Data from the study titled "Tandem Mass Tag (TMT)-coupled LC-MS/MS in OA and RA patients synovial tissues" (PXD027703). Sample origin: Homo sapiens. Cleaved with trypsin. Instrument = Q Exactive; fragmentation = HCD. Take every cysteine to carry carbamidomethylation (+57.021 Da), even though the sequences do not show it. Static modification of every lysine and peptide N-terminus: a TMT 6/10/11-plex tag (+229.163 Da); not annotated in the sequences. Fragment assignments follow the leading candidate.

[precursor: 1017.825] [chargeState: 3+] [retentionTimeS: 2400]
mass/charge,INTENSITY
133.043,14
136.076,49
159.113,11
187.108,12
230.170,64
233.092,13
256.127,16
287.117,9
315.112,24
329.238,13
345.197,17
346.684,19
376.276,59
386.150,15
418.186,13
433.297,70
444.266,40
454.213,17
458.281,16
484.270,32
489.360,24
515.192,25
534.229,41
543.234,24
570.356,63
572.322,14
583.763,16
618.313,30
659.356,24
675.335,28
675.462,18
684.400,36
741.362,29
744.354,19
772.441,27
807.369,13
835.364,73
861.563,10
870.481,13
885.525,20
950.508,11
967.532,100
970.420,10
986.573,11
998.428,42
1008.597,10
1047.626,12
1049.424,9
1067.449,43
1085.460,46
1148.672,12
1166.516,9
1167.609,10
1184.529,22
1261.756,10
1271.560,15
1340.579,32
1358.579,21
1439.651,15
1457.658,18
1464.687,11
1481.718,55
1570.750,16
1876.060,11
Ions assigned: [(376.276, "y1"), (433.297, "y2"), (570.356, "y3"), (684.400, "y4"), (870.481, "y5"), (967.532, "y6"), (484.270, "y6++"), (1167.609, "y8"), (1481.718, "y11"), (741.362, "y11++"), (345.197, "b1"), (458.281, "b2"), (618.313, "b3"), (675.335, "b4"), (835.364, "b5"), (998.428, "b6"), (1085.460, "b7"), (1184.529, "b8"), (1271.560, "b9"), (1457.658, "b11"), (1570.750, "b12"), (950.508, "y6-NH3"), (1464.687, "y11-NH3"), (1067.449, "b7-H2O"), (1166.516, "b8-H2O"), (1340.579, "b10-H2O"), (1439.651, "b11-H2O"), (807.369, "a5"), (159.113, "internal SV-CO"), (187.108, "internal SV"), (315.112, "internal PGC"), (386.150, "internal PGCA"), (515.192, "internal PGCAE"), (133.043, "Imm-C(cam)"), (136.076, "Imm-Y"), (230.170, "whole tag")]
Putative peptide: DLCGCYSVSSVLPGCAEPWNHGK
How sure: almost certain, 99%
Calculated monoisotopic mass: 3050.4454 Da; Explained intensity: 70%; Backbone bonds with an ion: 18 of 22; Protein match: Immunoglobulin heavy constant alpha 1 (IGHA1, P01876); Precursor neutral mass: 3050.453 Da; Residues the ladder does not order: S10-V11, P13-C15, A16-E17
Another precursor seems to contribute: VDQSILTGESVSVIK [z=2] - b2 444.266, y2 489.360, b3 572.322, b4 659.356, y4 675.462, b5 772.441, y6 861.563, b6 885.525, b7 986.573, y8 1047.626, y9 1148.672, y10 1261.756